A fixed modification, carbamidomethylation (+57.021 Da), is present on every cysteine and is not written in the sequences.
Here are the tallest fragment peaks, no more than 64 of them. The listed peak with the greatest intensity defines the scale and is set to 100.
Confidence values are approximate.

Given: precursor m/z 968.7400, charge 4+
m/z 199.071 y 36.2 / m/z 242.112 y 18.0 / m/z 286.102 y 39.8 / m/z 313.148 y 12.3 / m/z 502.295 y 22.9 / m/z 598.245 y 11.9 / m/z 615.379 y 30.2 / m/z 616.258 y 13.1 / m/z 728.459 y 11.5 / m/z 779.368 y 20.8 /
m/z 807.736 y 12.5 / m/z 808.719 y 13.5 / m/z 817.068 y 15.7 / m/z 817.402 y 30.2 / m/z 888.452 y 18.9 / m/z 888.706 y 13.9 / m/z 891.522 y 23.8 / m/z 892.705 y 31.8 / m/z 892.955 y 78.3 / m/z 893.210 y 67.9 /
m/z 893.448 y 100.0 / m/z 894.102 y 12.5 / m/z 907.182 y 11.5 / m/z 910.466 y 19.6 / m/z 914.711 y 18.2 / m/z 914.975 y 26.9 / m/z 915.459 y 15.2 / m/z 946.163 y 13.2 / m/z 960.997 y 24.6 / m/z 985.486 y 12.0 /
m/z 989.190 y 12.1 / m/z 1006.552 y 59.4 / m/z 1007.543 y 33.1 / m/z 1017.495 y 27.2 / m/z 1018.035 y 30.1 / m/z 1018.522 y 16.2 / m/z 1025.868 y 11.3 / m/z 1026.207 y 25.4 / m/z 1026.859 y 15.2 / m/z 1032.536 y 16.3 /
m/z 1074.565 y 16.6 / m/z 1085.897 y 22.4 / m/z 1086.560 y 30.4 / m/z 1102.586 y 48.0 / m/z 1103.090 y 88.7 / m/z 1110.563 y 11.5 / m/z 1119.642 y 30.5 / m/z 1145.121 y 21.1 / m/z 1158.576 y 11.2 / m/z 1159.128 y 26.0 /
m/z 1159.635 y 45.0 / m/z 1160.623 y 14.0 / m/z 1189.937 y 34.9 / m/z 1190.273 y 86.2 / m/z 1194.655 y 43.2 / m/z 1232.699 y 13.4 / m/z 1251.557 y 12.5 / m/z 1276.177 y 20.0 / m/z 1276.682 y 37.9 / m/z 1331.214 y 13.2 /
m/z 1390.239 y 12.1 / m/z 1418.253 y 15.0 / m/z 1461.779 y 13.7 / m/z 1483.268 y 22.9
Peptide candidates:
1. DTSPGSAYQEGGGLYALGLIHANHGGDIIDYLLNQLK via the M+1 peak (0.90)
Modified residues: none | Chemical formula: C172H264N46O56 | Protein match: 26S proteasome non-ATPase regulatory subunit 1 (PSMD1, Q99460) | Location: 430-466 | Species: Homo sapiens | Order not shown by the fragments: D1-S3, P4-A7, Y8-E10, G11-L14, G18-I20, H21-H24, G25-I28, N34-K37
Fragment assignments:
m/z 199.071 y 36.2 ann b2-H2O+ / m/z 242.112 y 18.0 ann int(SPG) / m/z 286.102 y 39.8 ann b3-H2O+ / m/z 313.148 y 12.3 ann int(PGSA) / m/z 502.295 y 22.9 ann y4+ / m/z 598.245 y 11.9 ann b7-H2O+ / m/z 615.379 y 30.2 ann y5+ / m/z 616.258 y 13.1 ann b7+ / m/z 728.459 y 11.5 ann y6+ / m/z 779.368 y 20.8 ann unassigned /
m/z 807.736 y 12.5 ann unassigned / m/z 808.719 y 13.5 ann unassigned / m/z 817.068 y 15.7 ann unassigned / m/z 817.402 y 30.2 ann unassigned / m/z 888.452 y 18.9 ann unassigned / m/z 888.706 y 13.9 ann unassigned / m/z 891.522 y 23.8 ann y7+ / m/z 892.705 y 31.8 ann y34++++ / m/z 892.955 y 78.3 ann y34++++ isotope / m/z 893.210 y 67.9 ann y34++++ 2nd isotope /
m/z 893.448 y 100.0 ann unassigned / m/z 894.102 y 12.5 ann unassigned / m/z 907.182 y 11.5 ann unassigned / m/z 910.466 y 19.6 ann unassigned / m/z 914.711 y 18.2 ann unassigned / m/z 914.975 y 26.9 ann unassigned / m/z 915.459 y 15.2 ann unassigned / m/z 946.163 y 13.2 ann unassigned / m/z 960.997 y 24.6 ann y17++ / m/z 985.486 y 12.0 ann unassigned /
m/z 989.190 y 12.1 ann unassigned / m/z 1006.552 y 59.4 ann y8+ / m/z 1007.543 y 33.1 ann unassigned / m/z 1017.495 y 27.2 ann unassigned / m/z 1018.035 y 30.1 ann unassigned / m/z 1018.522 y 16.2 ann unassigned / m/z 1025.868 y 11.3 ann unassigned / m/z 1026.207 y 25.4 ann unassigned / m/z 1026.859 y 15.2 ann unassigned / m/z 1032.536 y 16.3 ann unassigned /
m/z 1074.565 y 16.6 ann unassigned / m/z 1085.897 y 22.4 ann y30+++ / m/z 1086.560 y 30.4 ann unassigned / m/z 1102.586 y 48.0 ann y20++ / m/z 1103.090 y 88.7 ann y20++ isotope / m/z 1110.563 y 11.5 ann unassigned / m/z 1119.642 y 30.5 ann y9+ / m/z 1145.121 y 21.1 ann unassigned / m/z 1158.576 y 11.2 ann unassigned / m/z 1159.128 y 26.0 ann y21++ /
m/z 1159.635 y 45.0 ann y21++ isotope / m/z 1160.623 y 14.0 ann unassigned / m/z 1189.937 y 34.9 ann y34+++ / m/z 1190.273 y 86.2 ann y34+++ isotope / m/z 1194.655 y 43.2 ann y22++ / m/z 1232.699 y 13.4 ann unassigned / m/z 1251.557 y 12.5 ann unassigned / m/z 1276.177 y 20.0 ann y23++ / m/z 1276.682 y 37.9 ann y23++ isotope / m/z 1331.214 y 13.2 ann unassigned /
m/z 1390.239 y 12.1 ann unassigned / m/z 1418.253 y 15.0 ann y27++ / m/z 1461.779 y 13.7 ann y13+ / m/z 1483.268 y 22.9 ann unassigned

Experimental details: Source species: Homo sapiens. Conditions of this sample: strain: HEK293T; material: virus-like particles; genotype: GAG-unrelated bait (control). Protein digestion was performed with trypsin. These are HCD spectra.